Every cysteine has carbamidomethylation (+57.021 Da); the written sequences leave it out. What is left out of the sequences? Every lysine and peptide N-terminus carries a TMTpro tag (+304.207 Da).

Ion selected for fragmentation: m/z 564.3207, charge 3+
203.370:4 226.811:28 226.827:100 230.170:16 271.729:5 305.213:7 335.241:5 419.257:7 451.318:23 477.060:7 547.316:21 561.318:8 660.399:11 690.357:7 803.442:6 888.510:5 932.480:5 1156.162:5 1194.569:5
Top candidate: NQLVEIEMALAR (99%)
Mods: only the fixed ones
Molecular formula: C67[13C]7H128N18[15N]2O22S
Mass error: -0.3 ppm
Explained intensity: 28%
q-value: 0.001
Species: Bdellovibrio bacteriovorus
Measured neutral mass: 1689.940 Da
Peak assignments: {"y5": 561.318, "y6": 690.357, "y7": 803.442, "y8": 932.480, "b1": 419.257, "b2": 547.316, "b3": 660.399, "b5": 888.510, "whole tag": 305.213}

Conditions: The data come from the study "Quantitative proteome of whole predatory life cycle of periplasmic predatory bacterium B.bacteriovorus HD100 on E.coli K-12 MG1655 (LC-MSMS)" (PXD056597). Sampled organism(s): Bdellovibrio bacteriovorus HD100. Conditions of this sample: strain: HD100 and K-12 MG1655; material: cell pellet; genotype: wild type; medium: Ca/HEPES buffer. Protease for the digest: trypsin. MS/MS acquired on Orbitrap Fusion Lumos.